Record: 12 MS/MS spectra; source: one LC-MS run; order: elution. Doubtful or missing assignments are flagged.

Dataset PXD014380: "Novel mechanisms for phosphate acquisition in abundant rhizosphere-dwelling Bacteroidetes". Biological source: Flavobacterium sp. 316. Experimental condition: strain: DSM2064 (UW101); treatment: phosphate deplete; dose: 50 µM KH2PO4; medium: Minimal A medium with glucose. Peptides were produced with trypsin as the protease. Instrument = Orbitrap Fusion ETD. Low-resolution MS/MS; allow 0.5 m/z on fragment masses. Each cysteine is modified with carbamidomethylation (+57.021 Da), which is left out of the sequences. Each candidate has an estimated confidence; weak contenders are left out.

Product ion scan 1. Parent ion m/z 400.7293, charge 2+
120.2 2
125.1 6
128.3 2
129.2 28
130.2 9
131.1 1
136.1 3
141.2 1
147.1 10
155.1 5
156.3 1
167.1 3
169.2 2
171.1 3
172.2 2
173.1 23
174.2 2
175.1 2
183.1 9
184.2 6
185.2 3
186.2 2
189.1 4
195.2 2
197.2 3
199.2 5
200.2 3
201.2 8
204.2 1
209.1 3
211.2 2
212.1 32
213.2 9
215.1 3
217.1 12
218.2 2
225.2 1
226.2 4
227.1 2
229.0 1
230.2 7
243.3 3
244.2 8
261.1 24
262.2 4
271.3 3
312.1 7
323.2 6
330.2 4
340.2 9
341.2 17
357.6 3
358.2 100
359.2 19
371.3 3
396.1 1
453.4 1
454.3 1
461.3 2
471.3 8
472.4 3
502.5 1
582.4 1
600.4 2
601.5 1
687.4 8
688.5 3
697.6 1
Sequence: LSEIPNK [fairly confident, 95%]
Mods: none
Bond coverage: 6 of 6
Neutral mass: 799.444 Da
Residues whose order the peaks leave open: none
Annotation:
y1-18: 129.2
y1: 147.1
a2: 173.1
b2-18: 183.1
b2: 201.2
y2-17: 244.2
y2: 261.1
b3-18: 312.1
b3: 330.2
y3-18: 340.2
y3-17: 341.2
y3: 358.2
y3 M+1: 359.2
y4: 471.3
y4 M+1: 472.4
y6: 687.4
y6 M+1: 688.5

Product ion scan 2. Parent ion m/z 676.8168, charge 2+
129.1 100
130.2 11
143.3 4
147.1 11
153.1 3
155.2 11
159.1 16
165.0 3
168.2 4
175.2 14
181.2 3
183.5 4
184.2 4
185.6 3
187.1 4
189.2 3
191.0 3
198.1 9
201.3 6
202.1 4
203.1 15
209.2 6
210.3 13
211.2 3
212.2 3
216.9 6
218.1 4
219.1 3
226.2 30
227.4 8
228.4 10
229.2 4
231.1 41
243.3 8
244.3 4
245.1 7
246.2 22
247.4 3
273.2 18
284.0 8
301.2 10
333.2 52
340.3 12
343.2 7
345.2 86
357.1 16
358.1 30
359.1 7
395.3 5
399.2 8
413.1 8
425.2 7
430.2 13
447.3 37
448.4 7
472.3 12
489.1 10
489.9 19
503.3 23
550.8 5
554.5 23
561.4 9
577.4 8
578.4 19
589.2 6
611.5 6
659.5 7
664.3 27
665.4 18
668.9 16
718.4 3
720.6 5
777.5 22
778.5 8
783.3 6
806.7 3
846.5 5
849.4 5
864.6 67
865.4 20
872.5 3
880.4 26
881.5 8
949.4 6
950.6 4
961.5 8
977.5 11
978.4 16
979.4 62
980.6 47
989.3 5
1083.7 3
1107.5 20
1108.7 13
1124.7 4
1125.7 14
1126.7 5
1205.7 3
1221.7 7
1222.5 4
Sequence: no peptide assigned
Neutral mass: 1351.619 Da

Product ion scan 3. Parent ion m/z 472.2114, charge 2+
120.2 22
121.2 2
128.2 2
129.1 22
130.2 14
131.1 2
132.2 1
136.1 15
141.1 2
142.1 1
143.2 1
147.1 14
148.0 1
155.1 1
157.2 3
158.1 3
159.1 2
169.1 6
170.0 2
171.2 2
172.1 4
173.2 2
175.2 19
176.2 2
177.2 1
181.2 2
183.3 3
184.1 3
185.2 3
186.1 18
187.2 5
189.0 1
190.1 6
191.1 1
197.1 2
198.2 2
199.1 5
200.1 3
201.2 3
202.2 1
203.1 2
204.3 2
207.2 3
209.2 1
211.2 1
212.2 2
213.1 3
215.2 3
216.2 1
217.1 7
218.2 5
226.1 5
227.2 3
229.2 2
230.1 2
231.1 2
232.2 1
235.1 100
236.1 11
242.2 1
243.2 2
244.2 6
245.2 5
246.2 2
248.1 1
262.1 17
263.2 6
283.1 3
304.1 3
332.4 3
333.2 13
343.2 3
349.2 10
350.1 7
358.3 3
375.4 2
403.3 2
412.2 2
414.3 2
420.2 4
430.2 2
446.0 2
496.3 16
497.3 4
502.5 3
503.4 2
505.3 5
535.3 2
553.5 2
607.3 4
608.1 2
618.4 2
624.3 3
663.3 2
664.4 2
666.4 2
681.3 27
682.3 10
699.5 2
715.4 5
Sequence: DFGQYADK [confident, 98%]
Mods: none
Bond coverage: 6 of 7
Neutral mass: 942.408 Da
Residues whose order the peaks leave open: D1-F2
Annotation:
imm. F: 120.2
y1-18: 129.1
imm. Y: 136.1
y1: 147.1
a2: 235.1
y2: 262.1
b2: 263.2
y3: 333.2
y4: 496.3
y4 M+1: 497.3
y5-17: 607.3
y5-17 M+1: 608.1
y5: 624.3
y6: 681.3
b6: 682.3

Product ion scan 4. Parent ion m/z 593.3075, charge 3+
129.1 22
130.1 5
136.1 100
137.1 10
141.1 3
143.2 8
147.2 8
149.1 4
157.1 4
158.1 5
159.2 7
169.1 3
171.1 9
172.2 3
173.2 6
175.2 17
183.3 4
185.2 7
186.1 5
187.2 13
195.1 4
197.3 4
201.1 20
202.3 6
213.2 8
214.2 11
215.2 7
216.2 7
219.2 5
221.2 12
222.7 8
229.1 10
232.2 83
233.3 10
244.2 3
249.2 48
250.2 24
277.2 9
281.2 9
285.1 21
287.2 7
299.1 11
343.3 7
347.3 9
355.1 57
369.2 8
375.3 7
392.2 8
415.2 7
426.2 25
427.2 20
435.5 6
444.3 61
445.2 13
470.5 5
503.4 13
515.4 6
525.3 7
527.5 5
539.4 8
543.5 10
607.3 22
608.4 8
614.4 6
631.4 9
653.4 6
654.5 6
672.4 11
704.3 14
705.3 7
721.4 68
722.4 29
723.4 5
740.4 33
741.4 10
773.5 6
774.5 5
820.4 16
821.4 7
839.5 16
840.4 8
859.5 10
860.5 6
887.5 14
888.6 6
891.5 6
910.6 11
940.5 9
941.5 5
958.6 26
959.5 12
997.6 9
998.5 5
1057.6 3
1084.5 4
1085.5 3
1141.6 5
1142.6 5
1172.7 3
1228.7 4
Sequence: KTITVETNAVNYPDGR [confident, 99%]
Mods: none
Bond coverage: 12 of 15
Neutral mass: 1776.901 Da
Residues whose order the peaks leave open: K1-I3, T4-V5
Annotation:
imm. Y: 136.1
y1-18: 157.1
y1-17: 158.1
y1: 175.2
b2-17: 213.2
y2-18: 214.2
y2: 232.2
b3: 343.3
y3: 347.3
y4-18 or b4-18: 426.2
y4: 444.3
y4 M+1: 445.2
y9^2: 503.4
a5: 515.4
b5: 543.5
y5: 607.3
y5 M+1: 608.4
b6: 672.4
y6-17: 704.3
y6-17 M+1: 705.3
y6: 721.4
y6 M+1: 722.4
b7: 773.5
y7: 820.4
y7 M+1: 821.4
b8: 887.5
b8 M+1: 888.6
y8: 891.5
b9: 958.6
b9 M+1: 959.5
b10: 1057.6

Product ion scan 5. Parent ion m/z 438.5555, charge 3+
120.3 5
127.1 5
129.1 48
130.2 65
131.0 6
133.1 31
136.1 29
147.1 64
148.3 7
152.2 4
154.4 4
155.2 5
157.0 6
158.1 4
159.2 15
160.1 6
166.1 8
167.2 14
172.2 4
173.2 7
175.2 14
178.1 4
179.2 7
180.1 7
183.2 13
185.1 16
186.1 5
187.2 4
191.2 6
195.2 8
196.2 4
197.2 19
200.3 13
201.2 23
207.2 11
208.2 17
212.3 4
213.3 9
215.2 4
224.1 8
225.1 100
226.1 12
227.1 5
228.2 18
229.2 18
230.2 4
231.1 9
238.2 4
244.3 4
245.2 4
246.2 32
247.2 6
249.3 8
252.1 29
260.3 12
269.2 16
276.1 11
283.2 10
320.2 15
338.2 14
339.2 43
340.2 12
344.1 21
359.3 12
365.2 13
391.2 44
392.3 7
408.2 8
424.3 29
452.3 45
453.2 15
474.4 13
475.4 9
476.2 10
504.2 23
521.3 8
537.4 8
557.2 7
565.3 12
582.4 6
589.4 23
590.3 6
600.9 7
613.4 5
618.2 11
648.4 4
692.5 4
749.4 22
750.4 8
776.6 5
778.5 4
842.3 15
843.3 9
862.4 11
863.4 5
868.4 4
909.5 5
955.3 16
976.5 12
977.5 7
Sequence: unassigned
Neutral mass: 1312.645 Da

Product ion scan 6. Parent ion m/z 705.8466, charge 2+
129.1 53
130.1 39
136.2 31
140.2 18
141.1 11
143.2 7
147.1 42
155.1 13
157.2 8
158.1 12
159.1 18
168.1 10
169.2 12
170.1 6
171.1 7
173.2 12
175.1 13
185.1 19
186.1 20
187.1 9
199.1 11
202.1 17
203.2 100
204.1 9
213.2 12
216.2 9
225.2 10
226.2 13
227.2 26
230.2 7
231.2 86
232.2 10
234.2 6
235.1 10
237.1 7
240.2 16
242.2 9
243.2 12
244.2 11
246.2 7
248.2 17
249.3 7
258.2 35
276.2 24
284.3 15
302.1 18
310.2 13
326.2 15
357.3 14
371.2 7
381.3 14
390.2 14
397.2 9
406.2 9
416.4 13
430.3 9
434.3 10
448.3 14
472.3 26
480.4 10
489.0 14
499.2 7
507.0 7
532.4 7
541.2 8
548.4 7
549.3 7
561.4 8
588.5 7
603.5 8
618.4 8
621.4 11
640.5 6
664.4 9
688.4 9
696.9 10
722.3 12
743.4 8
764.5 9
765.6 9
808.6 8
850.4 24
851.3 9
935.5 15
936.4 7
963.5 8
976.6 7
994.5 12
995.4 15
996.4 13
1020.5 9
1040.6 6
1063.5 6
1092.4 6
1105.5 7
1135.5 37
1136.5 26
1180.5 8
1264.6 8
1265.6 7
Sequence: SRIDSFSGIGDEK [confident, 98%]
Mods: none
Bond coverage: 9 of 12
Neutral mass: 1409.679 Da
Residues whose order the peaks leave open: S1-R2, S5-S7
Annotation:
y1-18: 129.1
y1: 147.1
a2: 216.2
b2-18: 226.2
b2-17: 227.2
b2: 244.2
y2-18: 258.2
y2: 276.2
b3: 357.3
y4: 448.3
b4: 472.3
b5-18: 541.2
y5: 561.4
y6: 618.4
b6-18 or y7-17: 688.4
precursor-18^2: 696.9
b8: 850.4
b8 M+1: 851.3
a9: 935.5
b9: 963.5
b10: 1020.5
b11: 1135.5
b11 M+1: 1136.5
b12: 1264.6
b12 M+1: 1265.6

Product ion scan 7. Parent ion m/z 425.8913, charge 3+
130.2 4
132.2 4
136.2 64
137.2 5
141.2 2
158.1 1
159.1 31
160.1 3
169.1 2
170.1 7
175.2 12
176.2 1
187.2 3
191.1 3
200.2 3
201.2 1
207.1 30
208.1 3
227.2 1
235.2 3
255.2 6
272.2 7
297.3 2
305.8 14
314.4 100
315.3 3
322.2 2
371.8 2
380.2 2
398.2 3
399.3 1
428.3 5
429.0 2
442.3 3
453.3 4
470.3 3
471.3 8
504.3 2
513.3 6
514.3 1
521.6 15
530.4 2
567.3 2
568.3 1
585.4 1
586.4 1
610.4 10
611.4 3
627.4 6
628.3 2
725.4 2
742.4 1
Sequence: AYWLDPAQRR [confident, 99%]
Mods: none
Bond coverage: 5 of 9
Neutral mass: 1274.652 Da
Residues whose order the peaks leave open: A1-Y2, P6-R9
Annotation:
imm. Y: 136.2
imm. W: 159.1
y1: 175.2
a2: 207.1
b2: 235.2
y5^2: 314.4
y6^2: 371.8
y7^2: 428.3
y3-17: 442.3
y8^2: 521.6
y5-17: 610.4
y5-17 M+1: 611.4
y5: 627.4
y5 M+1: 628.3
y6: 742.4

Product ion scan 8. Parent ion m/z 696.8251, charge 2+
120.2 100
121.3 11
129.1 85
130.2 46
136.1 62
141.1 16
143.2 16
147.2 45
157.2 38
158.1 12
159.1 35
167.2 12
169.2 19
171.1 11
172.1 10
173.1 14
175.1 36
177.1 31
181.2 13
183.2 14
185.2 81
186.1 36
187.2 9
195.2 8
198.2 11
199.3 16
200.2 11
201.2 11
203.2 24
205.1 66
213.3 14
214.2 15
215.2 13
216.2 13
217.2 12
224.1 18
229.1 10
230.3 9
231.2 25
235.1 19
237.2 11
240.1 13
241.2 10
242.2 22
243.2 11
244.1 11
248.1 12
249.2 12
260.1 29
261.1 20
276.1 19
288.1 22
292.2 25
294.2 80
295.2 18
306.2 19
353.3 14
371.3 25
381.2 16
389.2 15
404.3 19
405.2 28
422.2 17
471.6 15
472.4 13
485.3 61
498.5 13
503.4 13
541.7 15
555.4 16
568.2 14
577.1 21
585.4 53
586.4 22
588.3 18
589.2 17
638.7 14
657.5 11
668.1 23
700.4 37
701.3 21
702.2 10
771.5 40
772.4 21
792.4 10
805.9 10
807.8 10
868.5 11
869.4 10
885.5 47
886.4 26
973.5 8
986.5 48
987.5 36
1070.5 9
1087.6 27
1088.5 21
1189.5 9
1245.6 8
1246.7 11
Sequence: no reliable match
Neutral mass: 1391.636 Da

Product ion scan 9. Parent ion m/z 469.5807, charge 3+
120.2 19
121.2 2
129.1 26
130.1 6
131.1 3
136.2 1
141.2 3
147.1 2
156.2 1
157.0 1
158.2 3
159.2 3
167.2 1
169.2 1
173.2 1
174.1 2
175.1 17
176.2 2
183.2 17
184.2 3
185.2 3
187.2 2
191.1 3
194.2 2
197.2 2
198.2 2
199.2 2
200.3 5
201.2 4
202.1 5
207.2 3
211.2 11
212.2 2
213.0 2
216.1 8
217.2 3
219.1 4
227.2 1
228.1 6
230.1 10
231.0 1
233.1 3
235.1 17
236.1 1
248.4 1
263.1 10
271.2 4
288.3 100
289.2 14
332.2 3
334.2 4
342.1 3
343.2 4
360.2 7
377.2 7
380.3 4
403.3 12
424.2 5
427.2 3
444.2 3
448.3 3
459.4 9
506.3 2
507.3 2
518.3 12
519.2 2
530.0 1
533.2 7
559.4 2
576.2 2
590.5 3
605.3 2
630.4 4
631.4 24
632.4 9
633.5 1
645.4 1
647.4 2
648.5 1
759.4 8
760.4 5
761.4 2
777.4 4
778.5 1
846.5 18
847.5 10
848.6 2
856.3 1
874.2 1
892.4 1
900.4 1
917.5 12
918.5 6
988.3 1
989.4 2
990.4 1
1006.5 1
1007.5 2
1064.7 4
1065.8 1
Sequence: none found
Neutral mass: 1405.720 Da

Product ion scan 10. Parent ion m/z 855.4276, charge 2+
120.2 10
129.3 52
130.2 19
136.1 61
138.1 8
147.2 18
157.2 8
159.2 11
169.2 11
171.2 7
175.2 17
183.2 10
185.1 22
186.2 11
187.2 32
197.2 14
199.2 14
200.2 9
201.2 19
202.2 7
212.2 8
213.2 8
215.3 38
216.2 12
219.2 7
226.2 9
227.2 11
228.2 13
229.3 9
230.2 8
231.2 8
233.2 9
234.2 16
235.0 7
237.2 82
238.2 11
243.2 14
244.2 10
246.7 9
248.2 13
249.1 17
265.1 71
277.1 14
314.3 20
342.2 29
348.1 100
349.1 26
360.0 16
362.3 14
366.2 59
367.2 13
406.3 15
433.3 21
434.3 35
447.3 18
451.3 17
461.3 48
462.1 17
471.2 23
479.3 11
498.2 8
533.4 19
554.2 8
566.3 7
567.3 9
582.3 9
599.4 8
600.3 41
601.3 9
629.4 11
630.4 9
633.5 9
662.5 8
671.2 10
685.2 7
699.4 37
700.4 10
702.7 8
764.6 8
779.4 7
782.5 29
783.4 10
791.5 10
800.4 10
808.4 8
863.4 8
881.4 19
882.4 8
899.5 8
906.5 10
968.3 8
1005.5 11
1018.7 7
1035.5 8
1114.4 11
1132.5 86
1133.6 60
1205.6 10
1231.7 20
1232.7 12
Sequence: no reliable match
Neutral mass: 1708.841 Da

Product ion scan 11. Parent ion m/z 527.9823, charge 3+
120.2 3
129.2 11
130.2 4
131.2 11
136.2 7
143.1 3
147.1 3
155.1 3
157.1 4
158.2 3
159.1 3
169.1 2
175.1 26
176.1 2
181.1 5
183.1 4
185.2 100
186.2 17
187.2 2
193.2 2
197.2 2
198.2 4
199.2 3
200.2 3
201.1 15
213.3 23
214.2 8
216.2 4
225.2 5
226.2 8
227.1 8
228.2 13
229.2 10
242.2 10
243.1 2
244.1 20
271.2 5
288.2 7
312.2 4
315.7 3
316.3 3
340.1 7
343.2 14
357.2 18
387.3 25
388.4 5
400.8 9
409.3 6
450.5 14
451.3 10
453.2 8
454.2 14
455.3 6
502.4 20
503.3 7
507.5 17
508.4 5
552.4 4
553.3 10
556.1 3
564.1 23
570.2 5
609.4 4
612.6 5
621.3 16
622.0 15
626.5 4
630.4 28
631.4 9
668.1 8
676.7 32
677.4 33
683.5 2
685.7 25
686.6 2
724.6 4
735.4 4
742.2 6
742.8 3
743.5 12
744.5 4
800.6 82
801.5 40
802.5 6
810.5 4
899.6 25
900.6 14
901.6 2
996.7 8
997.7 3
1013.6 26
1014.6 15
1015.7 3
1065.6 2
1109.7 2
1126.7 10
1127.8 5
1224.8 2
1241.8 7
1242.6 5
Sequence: no confident match
Neutral mass: 1580.925 Da

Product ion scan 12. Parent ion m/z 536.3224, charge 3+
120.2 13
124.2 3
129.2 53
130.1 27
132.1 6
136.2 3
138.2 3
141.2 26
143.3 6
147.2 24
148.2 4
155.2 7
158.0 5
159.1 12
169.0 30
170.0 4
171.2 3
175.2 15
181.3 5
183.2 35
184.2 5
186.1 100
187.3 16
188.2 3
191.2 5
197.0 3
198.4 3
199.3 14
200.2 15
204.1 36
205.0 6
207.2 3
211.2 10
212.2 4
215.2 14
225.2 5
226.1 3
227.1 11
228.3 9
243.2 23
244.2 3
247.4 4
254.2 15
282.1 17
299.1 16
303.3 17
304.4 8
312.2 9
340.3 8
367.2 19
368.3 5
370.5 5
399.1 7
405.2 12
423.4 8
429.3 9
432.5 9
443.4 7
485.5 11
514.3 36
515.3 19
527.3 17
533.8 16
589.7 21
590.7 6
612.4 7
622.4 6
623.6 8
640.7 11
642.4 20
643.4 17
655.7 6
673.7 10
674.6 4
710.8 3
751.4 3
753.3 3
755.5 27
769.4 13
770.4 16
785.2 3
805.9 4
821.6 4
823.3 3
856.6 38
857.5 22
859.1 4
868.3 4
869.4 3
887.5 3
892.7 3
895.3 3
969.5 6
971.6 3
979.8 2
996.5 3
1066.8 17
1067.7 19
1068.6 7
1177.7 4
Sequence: ANIIEPITLKPLER [confident, 99%]
Mods: none
Bond coverage: 9 of 13
Neutral mass: 1605.945 Da
Residues whose order the peaks leave open: A1-N2, I4-E5, P11-E13
Annotation:
b2-17: 169.0
y1: 175.2
b2: 186.1
b3-17: 282.1
b3: 299.1
b7-18^2: 367.2
y8^2: 485.5
y4: 514.3
y9^2: 533.8
y5: 642.4
b7: 751.4
y6: 755.5
y7: 856.6
y7 M+1: 857.5
y9: 1066.8
y10-18: 1177.7